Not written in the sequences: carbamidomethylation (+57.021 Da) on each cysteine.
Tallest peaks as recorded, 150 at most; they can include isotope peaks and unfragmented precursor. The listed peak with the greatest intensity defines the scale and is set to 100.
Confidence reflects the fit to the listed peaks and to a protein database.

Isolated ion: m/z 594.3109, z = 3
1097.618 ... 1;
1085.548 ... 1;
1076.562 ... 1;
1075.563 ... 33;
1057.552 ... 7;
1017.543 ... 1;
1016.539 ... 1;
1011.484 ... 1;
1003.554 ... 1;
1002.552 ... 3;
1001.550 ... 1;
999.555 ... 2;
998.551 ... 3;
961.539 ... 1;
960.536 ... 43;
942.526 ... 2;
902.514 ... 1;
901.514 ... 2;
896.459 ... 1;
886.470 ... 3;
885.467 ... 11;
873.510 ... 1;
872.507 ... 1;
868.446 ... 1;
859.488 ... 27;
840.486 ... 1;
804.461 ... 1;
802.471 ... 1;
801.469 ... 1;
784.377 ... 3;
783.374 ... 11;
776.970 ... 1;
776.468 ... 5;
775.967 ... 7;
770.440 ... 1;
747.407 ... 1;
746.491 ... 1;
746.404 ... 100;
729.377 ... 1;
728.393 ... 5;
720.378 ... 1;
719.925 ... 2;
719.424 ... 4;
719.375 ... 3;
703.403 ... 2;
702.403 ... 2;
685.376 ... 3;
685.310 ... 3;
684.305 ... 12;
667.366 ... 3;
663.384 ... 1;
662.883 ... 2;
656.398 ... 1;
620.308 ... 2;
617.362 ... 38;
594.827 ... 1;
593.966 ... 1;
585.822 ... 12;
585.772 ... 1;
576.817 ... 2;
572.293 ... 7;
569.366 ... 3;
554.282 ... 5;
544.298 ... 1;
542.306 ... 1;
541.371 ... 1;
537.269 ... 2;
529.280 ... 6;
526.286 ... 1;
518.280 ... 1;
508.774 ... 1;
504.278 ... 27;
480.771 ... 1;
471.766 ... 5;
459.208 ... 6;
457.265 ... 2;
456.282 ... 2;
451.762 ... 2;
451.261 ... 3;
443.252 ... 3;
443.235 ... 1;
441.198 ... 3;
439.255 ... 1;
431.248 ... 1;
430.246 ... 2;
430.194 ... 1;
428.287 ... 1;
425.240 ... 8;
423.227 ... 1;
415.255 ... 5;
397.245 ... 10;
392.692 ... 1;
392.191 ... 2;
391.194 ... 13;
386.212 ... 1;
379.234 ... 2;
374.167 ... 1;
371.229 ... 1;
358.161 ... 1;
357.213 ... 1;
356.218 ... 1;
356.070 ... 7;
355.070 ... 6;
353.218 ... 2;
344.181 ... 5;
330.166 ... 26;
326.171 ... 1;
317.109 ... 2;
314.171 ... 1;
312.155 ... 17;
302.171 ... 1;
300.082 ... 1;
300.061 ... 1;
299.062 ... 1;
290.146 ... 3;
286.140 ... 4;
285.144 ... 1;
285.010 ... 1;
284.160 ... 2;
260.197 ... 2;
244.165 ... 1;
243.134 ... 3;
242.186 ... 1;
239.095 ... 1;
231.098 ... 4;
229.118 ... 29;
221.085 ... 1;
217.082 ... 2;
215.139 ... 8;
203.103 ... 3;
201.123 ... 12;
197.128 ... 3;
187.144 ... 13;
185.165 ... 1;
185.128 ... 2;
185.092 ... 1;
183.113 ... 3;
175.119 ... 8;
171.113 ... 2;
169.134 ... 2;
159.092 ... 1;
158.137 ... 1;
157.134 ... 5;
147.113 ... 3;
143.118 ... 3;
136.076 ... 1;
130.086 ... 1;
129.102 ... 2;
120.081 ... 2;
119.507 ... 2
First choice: KLDVLSNDLVM(ox)NM(diox)LK
Match confidence: 40%
Observed mass: 1779.911 Da
Peaks accounted for: [(129.102, "y1-H2O"), (130.086, "y1-NH3"), (147.113, "y1"), (242.186, "b2"), (260.197, "y2"), (357.213, "b3"), (392.191, "y6++"), (392.692, "y6++ 13C"), (423.227, "y3"), (428.287, "a4"), (439.255, "b4-NH3"), (443.235, "b8++"), (456.282, "b4"), (537.269, "y4"), (541.371, "a5"), (569.366, "b5"), (620.308, "y5-CH4SO"), (656.398, "b6"), (684.305, "y5"), (685.310, "y5 13C"), (719.375, "y6-CH4SO"), (720.378, "y6-CH4SO 13C"), (770.440, "b7"), (783.374, "y6"), (784.377, "y6 13C"), (868.446, "b8-NH3"), (885.467, "b8"), (886.470, "b8 13C"), (896.459, "y7"), (998.551, "b9"), (999.555, "b9 13C"), (1011.484, "y8"), (1097.618, "b10")]

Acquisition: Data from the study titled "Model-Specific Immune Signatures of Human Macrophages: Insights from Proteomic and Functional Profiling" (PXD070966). Sample from Homo sapiens. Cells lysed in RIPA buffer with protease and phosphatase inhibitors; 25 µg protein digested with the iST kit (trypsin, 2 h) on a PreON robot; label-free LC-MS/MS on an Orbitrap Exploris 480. Sample details: material: PBMC-derived macrophages; treatment: untreated; time: 48 h; medium: RPMI-1640 with 5% human serum and M-CSF. Digestion: trypsin. The instrument was Orbitrap Exploris 480, and the fragmentation method was HCD.